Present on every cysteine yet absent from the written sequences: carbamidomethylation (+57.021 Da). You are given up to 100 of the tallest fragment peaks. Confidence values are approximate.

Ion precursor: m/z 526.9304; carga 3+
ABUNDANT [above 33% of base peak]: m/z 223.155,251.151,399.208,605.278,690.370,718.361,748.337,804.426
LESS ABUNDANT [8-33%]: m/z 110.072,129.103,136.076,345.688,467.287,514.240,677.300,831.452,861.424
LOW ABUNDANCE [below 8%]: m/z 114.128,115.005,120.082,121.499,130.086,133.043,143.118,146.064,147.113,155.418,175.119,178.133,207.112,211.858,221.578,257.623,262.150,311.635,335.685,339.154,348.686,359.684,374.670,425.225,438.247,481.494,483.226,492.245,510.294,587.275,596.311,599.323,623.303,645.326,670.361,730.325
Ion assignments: y1 +R at 175.119, y2 +S at 262.150, y3 +H at 399.208, y4 +D at 514.240, y4++ at 257.623, y5 +Y at 677.300, y5++ at 339.154, y6 +A at 748.337, y6++ at 374.670, y7 +I at 861.424, b5 at 605.278, b6 +I at 718.361, b6++ at 359.684, b7 +I at 831.452, y6-H2O at 730.325, b5-H2O at 587.275, a6 at 690.370, immonium H at 110.072, immonium Y at 136.076
Leading candidate: NRYGNIIAYDHSR, 98%
Modifications: none
Order not shown by the fragments: N1-N5

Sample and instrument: Sample: Homo sapiens. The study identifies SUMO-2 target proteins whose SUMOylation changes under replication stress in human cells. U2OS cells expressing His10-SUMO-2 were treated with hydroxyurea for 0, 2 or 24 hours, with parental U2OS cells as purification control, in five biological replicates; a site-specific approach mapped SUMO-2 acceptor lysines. Recorded for this sample: strain: U2OS; treatment: untreated; time: 0 h; extract: His10-SUMO-2 conjugate purification (denaturing). Proteins were proteolysed with trypsin. Dissociation method: HCD.